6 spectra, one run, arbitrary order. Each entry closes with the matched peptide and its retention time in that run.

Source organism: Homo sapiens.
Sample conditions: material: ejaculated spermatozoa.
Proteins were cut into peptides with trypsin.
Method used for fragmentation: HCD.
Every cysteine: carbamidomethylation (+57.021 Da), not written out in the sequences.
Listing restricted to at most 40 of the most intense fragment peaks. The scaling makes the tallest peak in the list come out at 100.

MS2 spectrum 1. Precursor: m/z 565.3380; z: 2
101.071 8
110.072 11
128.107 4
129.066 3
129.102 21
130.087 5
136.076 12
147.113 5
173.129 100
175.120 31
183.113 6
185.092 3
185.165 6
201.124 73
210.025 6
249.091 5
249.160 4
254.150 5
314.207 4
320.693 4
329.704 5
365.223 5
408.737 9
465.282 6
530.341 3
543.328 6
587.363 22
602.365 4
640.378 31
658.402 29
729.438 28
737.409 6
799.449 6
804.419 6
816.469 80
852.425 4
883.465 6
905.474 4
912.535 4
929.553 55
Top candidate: TVISAAGNLKR (prob. 0.99)
Peak assignments:
  173.129 a2
  816.469 y8
  201.124 b2
  929.553 y9
  175.120 y1
  658.402 y6
  729.438 y7
  587.363 y5
  408.737 y8++
  101.071 int(AG-CO)
  799.449 y8-NH3
  465.282 y9++
  183.113 b2-H2O
  365.223 y7++
  329.704 y6++
  912.535 y9-NH3
  314.207 b3
  530.341 y4
  129.066 int(AG)
tR = 19.9 min

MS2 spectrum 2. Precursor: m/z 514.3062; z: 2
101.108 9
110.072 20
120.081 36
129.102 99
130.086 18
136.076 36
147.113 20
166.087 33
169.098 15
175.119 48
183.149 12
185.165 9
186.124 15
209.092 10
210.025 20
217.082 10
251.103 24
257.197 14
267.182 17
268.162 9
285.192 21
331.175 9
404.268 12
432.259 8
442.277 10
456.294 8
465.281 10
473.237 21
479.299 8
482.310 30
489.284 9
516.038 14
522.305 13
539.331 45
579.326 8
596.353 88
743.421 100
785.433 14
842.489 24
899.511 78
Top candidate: KGVFGPPLGR (prob. 0.99)
Peak assignments:
  743.421 y7
  596.353 y6
  899.511 y9
  175.119 y1
  539.331 y5
  120.081 F immonium
  842.489 y8
  285.192 b3
  267.182 b3-H2O
  186.124 b2
  169.098 b2-NH3
  257.197 a3
  522.305 y5-NH3
  404.268 a4
  442.277 y4
  489.284 b5
  101.108 a1
  432.259 b4
  579.326 y6-NH3
tR = 26.2 min

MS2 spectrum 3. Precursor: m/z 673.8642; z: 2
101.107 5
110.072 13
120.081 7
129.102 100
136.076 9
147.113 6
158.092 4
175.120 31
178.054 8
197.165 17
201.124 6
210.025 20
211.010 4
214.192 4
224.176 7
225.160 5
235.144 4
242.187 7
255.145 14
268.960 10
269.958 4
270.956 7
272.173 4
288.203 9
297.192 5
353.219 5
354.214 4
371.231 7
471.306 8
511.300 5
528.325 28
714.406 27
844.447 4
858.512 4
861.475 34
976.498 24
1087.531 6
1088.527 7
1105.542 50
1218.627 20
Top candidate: KIEDFWGPAKR (prob. 0.99)
Peak assignments:
  1105.542 y9
  861.475 y7
  175.120 y1
  528.325 y5
  714.406 y6
  976.498 y8
  1218.627 y10
  471.306 y4
  120.081 F immonium
  224.176 b2-H2O
  242.187 b2
  1088.527 y9-NH3
  371.231 b3
  1087.531 y9-H2O
  511.300 y5-NH3
  353.219 b3-H2O
  225.160 b2-NH3
  101.107 a1
  297.192 int(PAK)
  158.092 y1-NH3
  354.214 int(GPAK)
  844.447 y7-NH3
  214.192 a2
tR = 26.8 min

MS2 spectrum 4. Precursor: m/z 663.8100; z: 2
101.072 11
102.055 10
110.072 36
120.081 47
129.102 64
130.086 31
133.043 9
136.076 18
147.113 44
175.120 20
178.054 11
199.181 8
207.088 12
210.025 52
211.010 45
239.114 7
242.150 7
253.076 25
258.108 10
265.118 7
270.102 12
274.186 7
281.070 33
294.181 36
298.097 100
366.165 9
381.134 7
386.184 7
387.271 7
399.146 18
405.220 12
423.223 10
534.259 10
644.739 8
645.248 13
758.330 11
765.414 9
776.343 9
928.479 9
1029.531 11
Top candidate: CHTYTLQEFK (prob. 0.99)
Peak assignments:
  298.097 b2
  129.102 y1-H2O
  120.081 F immonium
  147.113 y1
  294.181 y2
  110.072 H immonium
  130.086 y1-NH3
  399.146 b3
  136.076 Y immonium
  645.248 b5-H2O
  270.102 a2
  101.072 Q immonium
  1029.531 y8
  758.330 b6-H2O
  102.055 E immonium
  534.259 y4-NH3
  423.223 y3
  258.108 int(QE)
  776.343 b6
  366.165 int(TYT)
  133.043 a1
  765.414 y6
  928.479 y7
  242.150 int(LQ)
  381.134 b3-H2O
  239.114 int(HT)
  265.118 int(TY)
tR = 26.0 min

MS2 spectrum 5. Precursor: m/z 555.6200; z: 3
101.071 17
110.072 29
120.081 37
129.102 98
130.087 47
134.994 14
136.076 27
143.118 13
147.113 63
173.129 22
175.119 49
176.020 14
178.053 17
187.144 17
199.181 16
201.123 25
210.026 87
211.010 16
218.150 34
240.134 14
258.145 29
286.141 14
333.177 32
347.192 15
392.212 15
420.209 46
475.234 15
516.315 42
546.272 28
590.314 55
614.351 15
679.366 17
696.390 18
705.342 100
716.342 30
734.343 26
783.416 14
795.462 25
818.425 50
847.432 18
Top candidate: KM[+15.9949]QAASTLIDGLSGEK (prob. 0.99)
Peak assignments:
  705.342 y7
  129.102 y1-H2O
  147.113 y1
  590.314 y6
  818.425 y8
  130.087 y1-NH3
  420.209 y4
  333.177 y3
  716.342 b7-H2O
  258.145 y2-H2O
  546.272 b5
  734.343 b7
  201.123 int(LS)
  173.129 int(LS-CO)
  847.432 b8
  101.071 Q immonium
  475.234 b4
  286.141 int(IDG)
tR = 30.8 min

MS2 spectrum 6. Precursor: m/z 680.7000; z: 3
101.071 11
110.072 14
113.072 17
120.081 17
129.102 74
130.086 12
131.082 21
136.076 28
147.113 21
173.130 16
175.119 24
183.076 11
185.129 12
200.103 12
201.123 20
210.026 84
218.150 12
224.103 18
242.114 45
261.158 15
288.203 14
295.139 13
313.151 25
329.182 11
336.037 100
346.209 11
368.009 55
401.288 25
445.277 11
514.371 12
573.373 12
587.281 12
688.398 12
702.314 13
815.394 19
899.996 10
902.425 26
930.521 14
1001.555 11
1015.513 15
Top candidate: [+42.0106]-AQALLDEKQAELDKVQAK (prob. 0.90)
Peak assignments:
  129.102 y1-H2O
  242.114 b2
  313.151 b3
  147.113 y1
  201.123 y2-NH3
  224.103 b2-H2O
  930.521 y8
  295.139 b3-H2O
  218.150 y2
  130.086 y1-NH3
  688.398 y6
  573.373 y5
  445.277 y4
  346.209 y3
  101.071 Q immonium
  1001.555 y9
  329.182 y3-NH3
  899.996 y16++
tR = 30.5 min